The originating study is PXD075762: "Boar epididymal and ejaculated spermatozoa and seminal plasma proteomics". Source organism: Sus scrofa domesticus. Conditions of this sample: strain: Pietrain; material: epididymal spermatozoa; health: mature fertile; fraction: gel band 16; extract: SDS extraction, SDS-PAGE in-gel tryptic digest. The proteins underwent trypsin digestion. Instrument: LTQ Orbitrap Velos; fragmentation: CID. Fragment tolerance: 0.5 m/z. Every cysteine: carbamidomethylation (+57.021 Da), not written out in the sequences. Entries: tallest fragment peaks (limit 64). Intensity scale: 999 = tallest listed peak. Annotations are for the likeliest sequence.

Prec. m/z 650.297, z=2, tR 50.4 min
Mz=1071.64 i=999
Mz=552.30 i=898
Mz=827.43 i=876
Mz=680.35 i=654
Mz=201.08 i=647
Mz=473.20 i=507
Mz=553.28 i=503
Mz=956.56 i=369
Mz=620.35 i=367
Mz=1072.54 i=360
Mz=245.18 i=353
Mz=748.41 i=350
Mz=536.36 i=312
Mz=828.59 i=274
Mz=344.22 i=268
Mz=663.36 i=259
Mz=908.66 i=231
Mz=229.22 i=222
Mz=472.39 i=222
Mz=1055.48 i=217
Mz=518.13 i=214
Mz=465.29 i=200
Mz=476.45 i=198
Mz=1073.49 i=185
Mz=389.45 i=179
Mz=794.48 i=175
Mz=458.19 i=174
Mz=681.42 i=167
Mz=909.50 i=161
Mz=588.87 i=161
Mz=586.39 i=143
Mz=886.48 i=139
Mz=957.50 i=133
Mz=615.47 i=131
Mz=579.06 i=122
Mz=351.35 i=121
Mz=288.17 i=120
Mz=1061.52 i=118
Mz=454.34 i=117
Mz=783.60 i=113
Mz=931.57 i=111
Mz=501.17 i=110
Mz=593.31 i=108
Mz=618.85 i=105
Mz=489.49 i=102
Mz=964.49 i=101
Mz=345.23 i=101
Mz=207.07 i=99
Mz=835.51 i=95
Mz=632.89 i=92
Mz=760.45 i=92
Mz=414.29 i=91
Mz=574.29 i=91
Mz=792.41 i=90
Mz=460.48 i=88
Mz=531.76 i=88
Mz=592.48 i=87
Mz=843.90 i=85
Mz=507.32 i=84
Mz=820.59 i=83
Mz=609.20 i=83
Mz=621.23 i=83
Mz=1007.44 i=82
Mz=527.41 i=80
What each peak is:
m/z 1071.64: y9
m/z 552.30: y5
m/z 827.43: y7
m/z 680.35: y6
m/z 201.08: a2
m/z 473.20: b4
m/z 956.56: y8
m/z 620.35: b5
m/z 1072.54: y9 isotope
m/z 748.41: b6
m/z 536.36: y9 2+
m/z 828.59: y7 isotope
m/z 344.22: b3
m/z 663.36: y6-NH3
m/z 229.22: b2
m/z 465.29: y4
m/z 681.42: y6 isotope
m/z 957.50: y8 isotope
m/z 351.35: y3
m/z 835.51: b7
m/z 414.29: y7 2+
m/z 621.23: b5 isotope
m/z 527.41: y9-H2O 2+
Assignment: DIDEFQSNGFK 99%
Mods: none
Chemical formula: C57H82N14O21
Theoretical neutral mass: 1298.5779 Da
Intensity explained: 59%
Precursor neutral mass: 1298.579 Da
Order not fixed by the main ion series: D1-I2, G9-K11